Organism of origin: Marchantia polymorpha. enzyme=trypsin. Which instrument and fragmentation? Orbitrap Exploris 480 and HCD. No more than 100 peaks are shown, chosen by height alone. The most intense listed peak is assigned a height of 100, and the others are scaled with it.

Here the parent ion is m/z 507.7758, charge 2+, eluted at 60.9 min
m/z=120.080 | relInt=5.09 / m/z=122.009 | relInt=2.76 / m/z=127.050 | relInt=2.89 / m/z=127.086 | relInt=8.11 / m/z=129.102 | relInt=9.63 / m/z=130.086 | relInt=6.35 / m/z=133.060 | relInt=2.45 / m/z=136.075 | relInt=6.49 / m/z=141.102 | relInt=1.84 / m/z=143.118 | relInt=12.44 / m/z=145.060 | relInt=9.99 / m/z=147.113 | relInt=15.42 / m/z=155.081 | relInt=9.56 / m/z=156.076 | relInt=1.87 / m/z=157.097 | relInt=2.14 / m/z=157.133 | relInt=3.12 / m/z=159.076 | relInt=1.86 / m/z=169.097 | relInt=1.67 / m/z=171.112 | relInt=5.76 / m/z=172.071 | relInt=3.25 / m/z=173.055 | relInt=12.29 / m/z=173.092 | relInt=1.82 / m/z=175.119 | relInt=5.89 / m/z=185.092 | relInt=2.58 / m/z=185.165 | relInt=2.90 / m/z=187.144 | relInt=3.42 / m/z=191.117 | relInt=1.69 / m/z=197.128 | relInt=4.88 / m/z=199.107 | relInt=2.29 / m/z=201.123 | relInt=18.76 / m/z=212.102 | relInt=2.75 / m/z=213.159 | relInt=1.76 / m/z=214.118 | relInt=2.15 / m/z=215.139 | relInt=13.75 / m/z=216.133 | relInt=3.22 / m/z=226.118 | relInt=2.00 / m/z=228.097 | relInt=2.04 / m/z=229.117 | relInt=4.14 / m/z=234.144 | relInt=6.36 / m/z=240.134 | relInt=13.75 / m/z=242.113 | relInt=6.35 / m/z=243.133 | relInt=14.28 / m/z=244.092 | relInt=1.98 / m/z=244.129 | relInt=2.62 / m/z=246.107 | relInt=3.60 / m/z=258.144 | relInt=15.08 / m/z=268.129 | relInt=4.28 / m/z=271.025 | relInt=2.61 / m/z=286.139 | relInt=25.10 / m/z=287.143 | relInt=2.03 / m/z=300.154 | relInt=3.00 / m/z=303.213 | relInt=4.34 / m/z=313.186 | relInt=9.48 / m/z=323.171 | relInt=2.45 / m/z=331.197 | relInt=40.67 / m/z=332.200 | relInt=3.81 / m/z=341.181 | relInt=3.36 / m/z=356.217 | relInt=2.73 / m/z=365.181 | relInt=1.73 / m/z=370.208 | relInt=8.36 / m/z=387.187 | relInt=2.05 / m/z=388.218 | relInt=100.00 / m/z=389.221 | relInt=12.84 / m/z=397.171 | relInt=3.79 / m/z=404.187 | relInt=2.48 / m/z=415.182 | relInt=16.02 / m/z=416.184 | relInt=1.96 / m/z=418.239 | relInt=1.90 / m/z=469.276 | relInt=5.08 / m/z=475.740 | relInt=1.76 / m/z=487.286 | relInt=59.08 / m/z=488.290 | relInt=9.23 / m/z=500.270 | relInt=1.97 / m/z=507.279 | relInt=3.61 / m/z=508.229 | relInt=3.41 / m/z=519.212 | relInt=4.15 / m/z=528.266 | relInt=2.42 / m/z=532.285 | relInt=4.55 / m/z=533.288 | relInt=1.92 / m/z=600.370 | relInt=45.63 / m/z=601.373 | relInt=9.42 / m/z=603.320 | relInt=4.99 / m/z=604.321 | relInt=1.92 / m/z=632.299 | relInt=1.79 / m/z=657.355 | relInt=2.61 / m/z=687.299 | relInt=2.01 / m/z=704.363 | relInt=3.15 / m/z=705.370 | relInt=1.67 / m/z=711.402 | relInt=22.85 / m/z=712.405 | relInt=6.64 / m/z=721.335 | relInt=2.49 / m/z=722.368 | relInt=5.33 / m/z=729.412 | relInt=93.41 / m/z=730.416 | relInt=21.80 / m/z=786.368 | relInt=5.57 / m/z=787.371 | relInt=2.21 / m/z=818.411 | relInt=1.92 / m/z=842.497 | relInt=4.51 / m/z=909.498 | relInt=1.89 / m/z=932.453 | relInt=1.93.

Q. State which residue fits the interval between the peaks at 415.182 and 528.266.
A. The gap equals 113.084 and corresponds to leucine or isoleucine (L/I), which has a residue mass of 113.084.

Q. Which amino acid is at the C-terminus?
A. The residue is lysine (K).

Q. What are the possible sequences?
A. DGIEIVGPSK, almost certain

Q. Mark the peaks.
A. 388.218 -> y4 | 729.412 -> y7 | 487.286 -> y5 | 600.370 -> y6 | 331.197 -> y3 | 286.139 -> b3 | 711.402 -> y7-H2O | 730.416 -> y7 isotope | 415.182 -> b4 | 147.113 -> y1 | 258.144 -> a3 | 243.133 -> int. IE | 215.139 -> int. IE-CO | 389.221 -> y4 isotope | 143.118 -> int. GI-CO | 173.055 -> b2 | 145.060 -> a2 | 129.102 -> y1-H2O | 155.081 -> int. GP | 313.186 -> y3-H2O | 601.373 -> y6 isotope | 488.290 -> y5 isotope | 370.208 -> y4-H2O | 127.086 -> int. GP-CO | 712.405 -> y7-H2O isotope | 234.144 -> y2 | 242.113 -> int. GPS | 130.086 -> y1-NH3 | 171.112 -> int. GI | 469.276 -> y5-H2O | 842.497 -> y8 | 268.129 -> b3-H2O | 332.200 -> y3 isotope | 397.171 -> b4-H2O | 341.181 -> int. VGPS | 216.133 -> y2-H2O | 300.154 -> int. GIE | 185.165 -> int. IV-CO | 356.217 -> int. IEI | 185.092 -> int. PS | 528.266 -> b5 | 157.097 -> int. VG | 387.187 -> a4 | 287.143 -> b3 isotope | 500.270 -> a5 | 416.184 -> b4 isotope | 213.159 -> int. IV

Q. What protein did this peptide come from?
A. Lipid-A-disaccharide synthase (AXG93_4698s1310, A0A176VHY0), residues 157 to 166.

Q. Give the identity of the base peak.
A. m/z 388.218 corresponds to y4, i.e. the last 4 residues (GPSK), charge 1+.

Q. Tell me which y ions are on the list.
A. y1, y2, y3, y4, y5, y6, y7 and y8.